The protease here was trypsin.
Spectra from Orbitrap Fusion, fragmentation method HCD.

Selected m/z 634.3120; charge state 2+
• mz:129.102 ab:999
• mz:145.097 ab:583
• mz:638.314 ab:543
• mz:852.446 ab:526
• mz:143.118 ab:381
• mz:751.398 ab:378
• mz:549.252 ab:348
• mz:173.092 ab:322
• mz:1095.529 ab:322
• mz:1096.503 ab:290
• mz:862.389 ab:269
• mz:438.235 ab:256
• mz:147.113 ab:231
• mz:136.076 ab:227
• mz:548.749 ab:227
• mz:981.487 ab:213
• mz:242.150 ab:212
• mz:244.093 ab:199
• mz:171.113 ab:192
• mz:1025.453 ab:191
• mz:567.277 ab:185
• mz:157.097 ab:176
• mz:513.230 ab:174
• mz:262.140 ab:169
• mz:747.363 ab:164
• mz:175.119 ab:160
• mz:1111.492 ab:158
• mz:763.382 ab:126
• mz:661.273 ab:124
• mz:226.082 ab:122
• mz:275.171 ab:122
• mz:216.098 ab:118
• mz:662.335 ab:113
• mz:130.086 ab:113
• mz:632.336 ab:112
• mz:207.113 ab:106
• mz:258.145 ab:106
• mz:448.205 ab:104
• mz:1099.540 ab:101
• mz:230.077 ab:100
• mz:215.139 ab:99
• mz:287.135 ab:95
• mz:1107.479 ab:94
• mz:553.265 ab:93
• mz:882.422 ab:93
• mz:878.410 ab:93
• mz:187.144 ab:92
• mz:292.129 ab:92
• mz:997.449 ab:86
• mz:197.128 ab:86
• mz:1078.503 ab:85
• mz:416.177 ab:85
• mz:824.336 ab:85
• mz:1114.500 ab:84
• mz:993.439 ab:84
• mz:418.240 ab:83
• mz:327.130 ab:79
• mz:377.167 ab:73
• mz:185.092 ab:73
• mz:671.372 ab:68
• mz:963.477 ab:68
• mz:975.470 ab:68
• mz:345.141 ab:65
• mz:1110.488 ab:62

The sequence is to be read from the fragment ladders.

The uncharged mass of the precursor at m/z 634.3120 (2+) is 1266.609 Da.

The y ladder begins at 19.018 (water plus a proton) and is read from the C-terminus:
y1 147.113: +128.095 = K
y2 275.171: +128.058 = Q
y3 438.235: +163.064 = Y
y4 567.277: +129.042 = E
y5 638.314: +71.037 = A
y6 751.398: +113.084 = L/I
y7 852.446: +101.048 = T
y8 981.487: +129.041 = E
y9 1095.529: +114.042 = N
The gap from the last y ion to the whole peptide (MH+) is 172.09, which corresponds to perhaps A + T (order unknown)

b fragments, read from the N-terminus, starting with one proton (1.007):
b2 173.092: +172.085 = perhaps A + T (order unknown)
b3 287.135: +114.043 = N
b4 416.177: +129.042 = E

Putting the steps together: <gap 172.085>NETLAEYQK. This is not a full sequence. Leu and Ile weigh the same, so both are written L.

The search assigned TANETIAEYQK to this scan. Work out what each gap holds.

172.085 = TA (calculated 172.085)
Its calculated mass is 1266.609 Da, and the precursor gives 1266.609.

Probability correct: 0.99
Fragment matches:
mz,ion
129.102,y1-H2O
130.086,y1-NH3
136.076,immonium Y
145.097,a2
147.113,y1
173.092,b2
258.145,y2-NH3
275.171,y2
287.135,b3
327.130,int(NET-H2O)
345.141,int(NET)
416.177,b4
438.235,y3
567.277,y4
638.314,y5
751.398,y6
852.446,y7
963.477,y8-H2O
981.487,y8
1078.503,y9-NH3
1095.529,y9